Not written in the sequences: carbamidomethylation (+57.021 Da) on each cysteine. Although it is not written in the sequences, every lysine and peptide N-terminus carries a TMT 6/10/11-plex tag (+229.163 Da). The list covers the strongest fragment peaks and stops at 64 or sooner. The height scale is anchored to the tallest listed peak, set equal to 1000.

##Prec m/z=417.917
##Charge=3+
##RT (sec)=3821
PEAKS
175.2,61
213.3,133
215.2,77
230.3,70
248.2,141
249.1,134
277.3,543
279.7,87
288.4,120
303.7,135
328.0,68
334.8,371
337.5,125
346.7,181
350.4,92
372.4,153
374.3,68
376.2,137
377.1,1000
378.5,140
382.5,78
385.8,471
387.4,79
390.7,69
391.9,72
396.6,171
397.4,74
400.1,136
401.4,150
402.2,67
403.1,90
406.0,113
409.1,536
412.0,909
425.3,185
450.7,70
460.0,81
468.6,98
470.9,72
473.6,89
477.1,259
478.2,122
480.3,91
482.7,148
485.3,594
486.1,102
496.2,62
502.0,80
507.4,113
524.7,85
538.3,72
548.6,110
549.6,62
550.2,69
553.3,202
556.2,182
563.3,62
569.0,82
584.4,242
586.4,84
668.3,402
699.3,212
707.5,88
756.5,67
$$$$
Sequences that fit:
* AALVDGAHLR (confidence 99%)
Theoretical neutral mass: 1250.7298 Da; Explained intensity: 41%; Cleavages seen: 8 of 9; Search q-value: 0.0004; Protein match: Tyrocidine synthase 3 (PAPYR_10836, A0ABQ8UAR8); Measured neutral mass: 1250.729 Da
Assigned peaks: 175.2 is y1; 288.4 is y2; 425.3 is y3; 213.3 is y3++; 496.2 is y4; 553.3 is y5; 277.3 is y5++; 668.3 is y6; 334.8 is y6++; 372.4 is b2; 485.3 is b3; 584.4 is b4; 699.3 is b5; 350.4 is b5++; 756.5 is b6; 482.7 is b8++; 412.0 is p-H2O+++

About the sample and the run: Source organism: Paratrimastix pyriformis. Sample conditions: material: cells; tmt channels: differential centrifugation subcellular fractions (LOPIT). Digest: trypsin. These are CID spectra acquired on Orbitrap Fusion. Expect fragment mass errors of up to 0.5 m/z.